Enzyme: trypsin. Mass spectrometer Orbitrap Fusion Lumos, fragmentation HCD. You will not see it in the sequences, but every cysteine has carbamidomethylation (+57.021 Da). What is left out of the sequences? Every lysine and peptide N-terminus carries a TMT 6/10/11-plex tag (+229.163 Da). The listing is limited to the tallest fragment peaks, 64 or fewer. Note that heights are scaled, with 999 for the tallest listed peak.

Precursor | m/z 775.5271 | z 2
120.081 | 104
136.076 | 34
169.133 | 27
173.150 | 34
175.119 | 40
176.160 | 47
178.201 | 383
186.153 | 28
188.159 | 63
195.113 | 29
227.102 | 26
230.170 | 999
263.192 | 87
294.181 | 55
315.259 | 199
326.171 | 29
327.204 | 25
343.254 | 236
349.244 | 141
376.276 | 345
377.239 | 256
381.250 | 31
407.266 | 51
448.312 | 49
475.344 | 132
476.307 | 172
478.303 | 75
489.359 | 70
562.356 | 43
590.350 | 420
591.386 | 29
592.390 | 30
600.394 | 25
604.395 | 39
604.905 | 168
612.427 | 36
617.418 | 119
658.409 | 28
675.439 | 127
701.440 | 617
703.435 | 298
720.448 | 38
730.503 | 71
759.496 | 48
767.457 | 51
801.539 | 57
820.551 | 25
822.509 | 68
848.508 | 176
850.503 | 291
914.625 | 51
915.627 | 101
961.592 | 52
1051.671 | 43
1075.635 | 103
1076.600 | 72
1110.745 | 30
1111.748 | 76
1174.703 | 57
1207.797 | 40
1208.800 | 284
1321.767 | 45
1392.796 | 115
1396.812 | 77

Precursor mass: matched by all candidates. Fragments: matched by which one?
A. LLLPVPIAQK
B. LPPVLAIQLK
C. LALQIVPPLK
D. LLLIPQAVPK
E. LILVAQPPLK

The peptide is LPPVLAIQLK (B).

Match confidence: confident
Assigned peaks:
230.170 whole tag
315.259 a1
343.254 b1
376.276 y1
489.359 y2
600.394 y3-NH3
617.418 y3
730.503 y4
801.539 y5
820.551 b6
914.625 y6
915.627 b7-H2O
1110.745 y8
1207.797 y9
Probable co-eluting peptide: FVNLFPEVK [z=2] - y2 475.344, b2 476.307, b3 590.350, y4 701.440, b4 703.435, y5 848.508, b5 850.503, y6 961.592, y7 1075.635, b7 1076.600, y8 1174.703